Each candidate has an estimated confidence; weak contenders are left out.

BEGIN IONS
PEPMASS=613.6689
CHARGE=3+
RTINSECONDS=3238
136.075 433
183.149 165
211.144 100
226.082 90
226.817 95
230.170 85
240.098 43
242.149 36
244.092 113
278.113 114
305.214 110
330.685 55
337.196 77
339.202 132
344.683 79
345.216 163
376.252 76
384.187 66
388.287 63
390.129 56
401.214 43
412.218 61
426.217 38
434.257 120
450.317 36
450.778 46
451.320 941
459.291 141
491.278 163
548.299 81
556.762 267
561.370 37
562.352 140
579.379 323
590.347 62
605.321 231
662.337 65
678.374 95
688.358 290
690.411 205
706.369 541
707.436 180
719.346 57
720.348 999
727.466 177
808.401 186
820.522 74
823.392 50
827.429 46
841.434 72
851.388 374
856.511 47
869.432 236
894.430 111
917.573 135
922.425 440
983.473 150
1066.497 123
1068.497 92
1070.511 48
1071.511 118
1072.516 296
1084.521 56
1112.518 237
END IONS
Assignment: (+304.21)-ADNDMAPLQQK(+304.21)
Confidence in the match: 0.99
Not ruled out: -
Molecular formula: C66[13C]14H133N17[15N]4O25S
Precursor mass error: -0.2 ppm
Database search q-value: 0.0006
Peak labels:
451.320 y1
579.379 y2
707.436 y3
820.522 y4
917.573 y5
459.291 y5(2+)
376.252 b1
491.278 b2
605.321 b3
720.348 b4
851.388 b5
922.425 b6
561.370 y2-H2O
562.352 y2-NH3
690.411 y3-NH3
450.778 y5-NH3(2+)
823.392 a5
894.430 a6
183.149 PL-CO internal
211.144 PL internal
242.149 LQ internal
339.202 PLQ internal
305.214 intact tag

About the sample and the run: The proteins were cleaved with trypsin. The instrument in this experiment was Orbitrap Fusion Lumos.